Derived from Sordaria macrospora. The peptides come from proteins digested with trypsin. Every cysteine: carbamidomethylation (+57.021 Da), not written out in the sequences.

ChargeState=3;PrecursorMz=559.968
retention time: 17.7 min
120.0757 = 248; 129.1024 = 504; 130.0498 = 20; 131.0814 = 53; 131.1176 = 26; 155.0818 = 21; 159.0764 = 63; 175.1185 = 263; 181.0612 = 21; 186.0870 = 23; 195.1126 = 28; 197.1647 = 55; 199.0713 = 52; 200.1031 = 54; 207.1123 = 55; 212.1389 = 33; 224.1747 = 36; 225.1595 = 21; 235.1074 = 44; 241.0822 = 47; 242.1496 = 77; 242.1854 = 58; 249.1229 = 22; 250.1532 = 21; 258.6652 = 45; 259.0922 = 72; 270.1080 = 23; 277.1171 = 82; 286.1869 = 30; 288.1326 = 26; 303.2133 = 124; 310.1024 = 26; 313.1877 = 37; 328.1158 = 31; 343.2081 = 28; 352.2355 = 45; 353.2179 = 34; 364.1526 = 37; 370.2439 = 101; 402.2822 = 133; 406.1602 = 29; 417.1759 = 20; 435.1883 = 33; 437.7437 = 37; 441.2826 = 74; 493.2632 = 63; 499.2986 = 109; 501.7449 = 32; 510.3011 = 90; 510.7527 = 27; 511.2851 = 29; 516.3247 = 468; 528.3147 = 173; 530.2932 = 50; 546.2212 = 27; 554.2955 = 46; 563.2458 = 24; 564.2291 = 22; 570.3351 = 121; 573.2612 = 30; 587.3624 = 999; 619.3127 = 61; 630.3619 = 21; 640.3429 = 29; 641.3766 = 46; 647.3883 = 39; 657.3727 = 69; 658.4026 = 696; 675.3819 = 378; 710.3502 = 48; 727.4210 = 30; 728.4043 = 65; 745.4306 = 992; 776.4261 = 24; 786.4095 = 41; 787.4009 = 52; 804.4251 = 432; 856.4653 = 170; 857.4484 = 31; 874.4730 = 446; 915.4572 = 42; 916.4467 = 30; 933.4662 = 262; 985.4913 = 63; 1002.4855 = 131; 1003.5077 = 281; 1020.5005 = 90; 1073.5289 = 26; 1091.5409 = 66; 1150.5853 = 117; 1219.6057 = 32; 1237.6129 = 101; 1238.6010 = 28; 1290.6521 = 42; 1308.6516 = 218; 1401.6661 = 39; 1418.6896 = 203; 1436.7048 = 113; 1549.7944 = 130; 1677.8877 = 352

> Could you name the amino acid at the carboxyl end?
The residue is arginine (R).

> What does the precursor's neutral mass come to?
1676.882 Da, obtained as 3 × (m/z − 1.00728).

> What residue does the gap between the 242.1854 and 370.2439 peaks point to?
Subtraction gives 128.0585, which matches the residue mass of glutamine (Q) (128.0586).

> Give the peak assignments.
- 175.1185: y1 +R
- 303.2133: y2 +K
- 402.2822: y3 +V
- 516.3247: y4 +N
- 258.6652: y4(2+)
- 587.3624: y5 +A
- 658.4026: y6 +A
- 745.4306: y7 +S
- 874.4730: y8 +E
- 437.7437: y8(2+)
- 1003.5077: y9 +E
- 1150.5853: y10 +F
- 1237.6129: y11 +S
- 619.3127: y11(2+)
- 1308.6516: y12 +A
- 1436.7048: y13 +Q
- 1549.7944: y14 +L
- 242.1854: b2 +KL
- 370.2439: b3 +Q
- 441.2826: b4 +A
- 528.3147: b5 +S
- 675.3819: b6 +F
- 804.4251: b7 +E
- 933.4662: b8 +E
- 1020.5005: b9 +S
- 510.7527: b9(2+)
- 1091.5409: b10 +A
- 286.1869: y2-NH3
- 499.2986: y4-NH3
- 250.1532: y4-NH3(2+)
- 570.3351: y5-NH3
- 641.3766: y6-NH3
- 727.4210: y7-H2O
- 728.4043: y7-NH3
- 856.4653: y8-H2O
- 857.4484: y8-NH3
- 1219.6057: y11-H2O
- 1290.6521: y12-H2O
- 1418.6896: y13-H2O
- 710.3502: y13-NH3(2+)
- 224.1747: b2-H2O
- 225.1595: b2-NH3
- 352.2355: b3-H2O
- 353.2179: b3-NH3
- 212.1389: b4-H2O(2+)
- 510.3011: b5-H2O
- 511.2851: b5-NH3
- 657.3727: b6-H2O
- 786.4095: b7-H2O
- 787.4009: b7-NH3
- 915.4572: b8-H2O
- 916.4467: b8-NH3
- 1002.4855: b9-H2O
- 501.7449: b9-H2O(2+)
- 1073.5289: b10-H2O
- 647.3883: a6
- 776.4261: a7
- 554.2955: prec-NH3(3+)
- 1677.8877: prec
- 131.0814: internal-AS-CO
- 159.0764: internal-AS
- 186.0870: internal-AN
- 200.1031: internal-QA
- 207.1123: internal-SF-CO
- 235.1074: internal-SF
- 241.0822: internal-EE-H2O
- 242.1496: internal-LQ
- 249.1229: internal-FE-CO
- 259.0922: internal-EE
- 277.1171: internal-FE
- 313.1877: internal-LQA
- 364.1526: internal-SFE
- 406.1602: internal-FEE
- 435.1883: internal-ASFE

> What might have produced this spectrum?
KLQASFEESAANVKR (confidence 0.99)

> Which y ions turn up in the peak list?
y1, y2, y3, y4, y5, y6, y7, y8, y9, y10, y11, y12, y13 and y14.

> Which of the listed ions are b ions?
b2, b3, b4, b5, b6, b7, b8, b9 and b10.